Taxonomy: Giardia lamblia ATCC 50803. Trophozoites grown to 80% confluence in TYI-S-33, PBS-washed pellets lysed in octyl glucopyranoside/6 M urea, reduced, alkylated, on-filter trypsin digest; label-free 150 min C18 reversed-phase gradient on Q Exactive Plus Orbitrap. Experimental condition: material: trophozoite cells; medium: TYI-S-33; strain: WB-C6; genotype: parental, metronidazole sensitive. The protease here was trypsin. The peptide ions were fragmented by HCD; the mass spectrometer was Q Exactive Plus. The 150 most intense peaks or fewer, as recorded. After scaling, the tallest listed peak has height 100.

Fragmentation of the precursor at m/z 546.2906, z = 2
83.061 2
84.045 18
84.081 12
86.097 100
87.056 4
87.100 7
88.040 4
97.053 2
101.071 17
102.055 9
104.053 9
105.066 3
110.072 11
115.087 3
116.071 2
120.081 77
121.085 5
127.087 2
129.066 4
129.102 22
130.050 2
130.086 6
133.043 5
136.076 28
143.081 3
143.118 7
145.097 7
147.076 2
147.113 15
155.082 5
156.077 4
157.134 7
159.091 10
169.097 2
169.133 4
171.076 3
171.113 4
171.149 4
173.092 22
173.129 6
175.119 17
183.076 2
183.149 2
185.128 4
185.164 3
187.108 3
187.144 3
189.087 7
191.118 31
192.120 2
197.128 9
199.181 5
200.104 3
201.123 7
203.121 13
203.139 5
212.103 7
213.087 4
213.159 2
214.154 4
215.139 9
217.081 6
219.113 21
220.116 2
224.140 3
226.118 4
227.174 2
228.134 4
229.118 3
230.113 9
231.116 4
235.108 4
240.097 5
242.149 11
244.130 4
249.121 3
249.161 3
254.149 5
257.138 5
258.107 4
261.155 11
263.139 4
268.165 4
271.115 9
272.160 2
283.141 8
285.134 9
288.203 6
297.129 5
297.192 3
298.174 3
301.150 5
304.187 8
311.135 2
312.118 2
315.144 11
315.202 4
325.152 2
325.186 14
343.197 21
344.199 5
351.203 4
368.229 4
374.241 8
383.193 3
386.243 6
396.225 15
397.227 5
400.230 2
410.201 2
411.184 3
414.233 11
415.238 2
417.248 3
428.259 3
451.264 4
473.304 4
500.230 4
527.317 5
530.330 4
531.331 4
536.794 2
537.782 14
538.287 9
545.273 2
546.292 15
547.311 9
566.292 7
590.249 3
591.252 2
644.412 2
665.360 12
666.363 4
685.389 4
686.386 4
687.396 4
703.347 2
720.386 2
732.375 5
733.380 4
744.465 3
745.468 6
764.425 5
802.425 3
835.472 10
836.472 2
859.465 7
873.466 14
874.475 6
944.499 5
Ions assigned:
y1 +K	147.113
y2 +N	261.155
y3 +L	374.241
y4 +V	473.304
y6 +DV	687.396
y7 +D	802.425
y8 +A	873.466
y9 +A	944.499
b2 +FA	219.113
y1-H2O	129.102
y1-NH3	130.086
y2-NH3	244.130
a2	191.118
prec-NH3²⁺	537.782
prec²⁺	546.292
AAD internal	258.107
immonium K-NH3	84.081
immonium L/I	86.097
immonium N	87.056
immonium D	88.040
immonium F	120.081
immonium L/I isotope	87.100
immonium F isotope	121.085
a2 isotope	192.120
b2 isotope	220.116
prec-NH3²⁺ isotope	538.287
y8 isotope	874.475
Sequences that fit: {"FAADDVVLNK": "confident"}
Modifications: none; Monoisotopic mass: 1090.5659 Da; Precursor mass error: +0.7 ppm; Backbone bonds with an ion: 8 of 9; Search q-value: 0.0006; Protein: Uncharacterized protein (GL50803_008528, A8BKM6); Position in protein: 280-289; Protein's organism: Giardia intestinalis; Precursor neutral mass: 1090.567 Da; Order not shown by the fragments: D5-V6